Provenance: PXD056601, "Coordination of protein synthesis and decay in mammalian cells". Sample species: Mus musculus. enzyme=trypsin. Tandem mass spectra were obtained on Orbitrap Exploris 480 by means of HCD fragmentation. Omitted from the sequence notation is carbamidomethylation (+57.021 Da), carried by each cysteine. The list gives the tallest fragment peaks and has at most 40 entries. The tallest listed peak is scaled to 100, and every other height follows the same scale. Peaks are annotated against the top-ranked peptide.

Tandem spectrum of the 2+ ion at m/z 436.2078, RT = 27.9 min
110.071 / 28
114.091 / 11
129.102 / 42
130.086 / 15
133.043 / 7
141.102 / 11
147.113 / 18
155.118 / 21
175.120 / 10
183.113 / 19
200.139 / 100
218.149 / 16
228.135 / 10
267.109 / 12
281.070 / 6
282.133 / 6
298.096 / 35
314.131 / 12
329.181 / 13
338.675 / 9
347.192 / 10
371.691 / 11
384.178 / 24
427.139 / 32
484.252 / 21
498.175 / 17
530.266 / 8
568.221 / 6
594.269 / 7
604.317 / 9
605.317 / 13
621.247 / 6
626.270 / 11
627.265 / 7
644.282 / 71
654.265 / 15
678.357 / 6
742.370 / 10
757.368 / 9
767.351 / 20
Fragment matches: [(147.113, "y1 +K"), (218.149, "y2 +A"), (347.192, "y3 +E"), (484.252, "y4 +H"), (644.282, "y5 +C"), (757.368, "y6 +I"), (228.135, "b2 +NI"), (654.265, "b5 +CHE"), (129.102, "y1-H2O"), (130.086, "y1-NH3"), (329.181, "y3-H2O"), (626.270, "y5-H2O"), (314.131, "y5-NH3++"), (200.139, "a2"), (267.109, "HE internal"), (298.096, "CH internal"), (427.139, "CHE internal"), (498.175, "CHEA internal"), (110.071, "immonium H"), (133.043, "immonium C(cam)")]
Top candidate: NICHEAK, probability 99%
Mods: only the fixed ones; Calculated monoisotopic mass: 870.4018 Da; Mass error: -0.8 ppm; Share of listed intensity explained: 69%; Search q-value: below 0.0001; Source protein: Clustered mitochondria protein homolog (Cluh, Q5SW19); Location: 899-905; Measured neutral mass: 870.401 Da